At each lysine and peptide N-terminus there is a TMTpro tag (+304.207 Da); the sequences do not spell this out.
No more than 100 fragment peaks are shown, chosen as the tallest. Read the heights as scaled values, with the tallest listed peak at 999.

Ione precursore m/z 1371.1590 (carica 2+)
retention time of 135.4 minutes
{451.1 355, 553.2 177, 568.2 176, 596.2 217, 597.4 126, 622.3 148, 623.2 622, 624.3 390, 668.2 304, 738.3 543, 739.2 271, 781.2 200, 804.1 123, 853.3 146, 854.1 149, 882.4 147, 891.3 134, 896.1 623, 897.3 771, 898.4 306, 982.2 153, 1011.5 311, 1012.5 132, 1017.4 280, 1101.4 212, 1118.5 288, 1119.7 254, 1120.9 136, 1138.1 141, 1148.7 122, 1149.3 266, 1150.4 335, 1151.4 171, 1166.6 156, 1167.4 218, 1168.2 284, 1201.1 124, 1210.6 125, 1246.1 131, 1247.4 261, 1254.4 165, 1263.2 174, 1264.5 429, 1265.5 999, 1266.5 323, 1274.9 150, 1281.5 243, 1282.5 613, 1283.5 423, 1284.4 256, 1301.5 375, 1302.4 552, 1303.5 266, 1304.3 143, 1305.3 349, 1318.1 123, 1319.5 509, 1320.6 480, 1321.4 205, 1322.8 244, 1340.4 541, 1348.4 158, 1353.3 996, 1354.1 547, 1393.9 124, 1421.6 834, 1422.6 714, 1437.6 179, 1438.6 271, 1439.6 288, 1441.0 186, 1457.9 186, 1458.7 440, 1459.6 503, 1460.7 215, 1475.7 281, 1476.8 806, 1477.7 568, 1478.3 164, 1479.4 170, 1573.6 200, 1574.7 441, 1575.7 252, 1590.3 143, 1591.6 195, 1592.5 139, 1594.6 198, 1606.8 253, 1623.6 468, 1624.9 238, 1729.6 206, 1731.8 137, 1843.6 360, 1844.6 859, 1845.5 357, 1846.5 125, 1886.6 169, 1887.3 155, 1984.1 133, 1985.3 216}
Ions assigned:
623.2 → y3
738.3 → y4
853.3 → y5
1303.5 → y8
1459.6 → y10
1574.7 → y11
1844.6 → y14
668.2 → b3
897.3 → b5
1011.5 → b6
1167.4 → b8
1282.5 → b9
1438.6 → b11
1149.3 → b8-H2O
1150.4 → b8-NH3
1264.5 → b9-H2O
1254.4 → a9
739.2 → y4 isotope
898.4 → b5 isotope
1012.5 → b6 isotope
1151.4 → b8-NH3 isotope
1283.5 → b9 isotope
1304.3 → y8 isotope
1439.6 → b11 isotope
1460.7 → y10 isotope
1575.7 → y11 isotope
1845.5 → y14 isotope
First choice: Q[Deamidated]YANDNGVDGVWTYDDATK
Confidence: tentative
Other contenders: QYANDN[Deamidated]GVDGVWTYDDATK - tentative
The doubt is over which residue is modified.
Observed mass: 2740.303 Da

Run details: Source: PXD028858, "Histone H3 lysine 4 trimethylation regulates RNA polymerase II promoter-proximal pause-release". Species sampled: Mus musculus. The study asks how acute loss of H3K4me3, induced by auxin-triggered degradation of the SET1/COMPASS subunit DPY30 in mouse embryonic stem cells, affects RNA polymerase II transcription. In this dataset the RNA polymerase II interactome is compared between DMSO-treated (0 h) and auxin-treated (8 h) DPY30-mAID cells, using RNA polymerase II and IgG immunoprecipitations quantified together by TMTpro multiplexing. Recorded for this sample: strain: E14 embryonic stem cells, DPY30-mAID; material: cells; extract: immunoprecipitate; mixed conditions: vehicle (DMSO) 0 h and auxin 8 h; anti-RNA polymerase II and IgG control pull-downs. The peptides result from digestion with trypsin. Fragmentation: CID; instrument: Orbitrap Fusion Lumos. Fragment tolerance: 0.5 m/z.